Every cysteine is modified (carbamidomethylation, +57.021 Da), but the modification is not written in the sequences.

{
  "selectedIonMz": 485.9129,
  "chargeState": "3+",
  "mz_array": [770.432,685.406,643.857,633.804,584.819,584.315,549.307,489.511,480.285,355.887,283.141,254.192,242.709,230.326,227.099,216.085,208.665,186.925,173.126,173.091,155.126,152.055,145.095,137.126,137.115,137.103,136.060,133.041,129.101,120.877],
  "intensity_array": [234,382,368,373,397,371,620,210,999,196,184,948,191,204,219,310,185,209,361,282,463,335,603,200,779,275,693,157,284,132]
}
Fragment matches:
133.041 imm(C(cam))
137.115 y1-H2O
145.095 a2
155.126 y1
173.091 b2
227.099 int PE
254.192 y2
283.141 b3-H2O
480.285 y4
549.307 y5-H3PO4
633.804 y10-NH3^2+
643.857 y11-H3PO4^2+
685.406 y6-H3PO4
Peptide: ATQCLVK[+8.0142]S[+79.9663]PEVK[+8.0142] (0.99)
Observed mass: 1454.717 Da

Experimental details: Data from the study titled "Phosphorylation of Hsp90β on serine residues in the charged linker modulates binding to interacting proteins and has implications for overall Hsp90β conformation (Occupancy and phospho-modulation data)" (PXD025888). Sample from Homo sapiens. For these measurements the instrument was Orbitrap Fusion.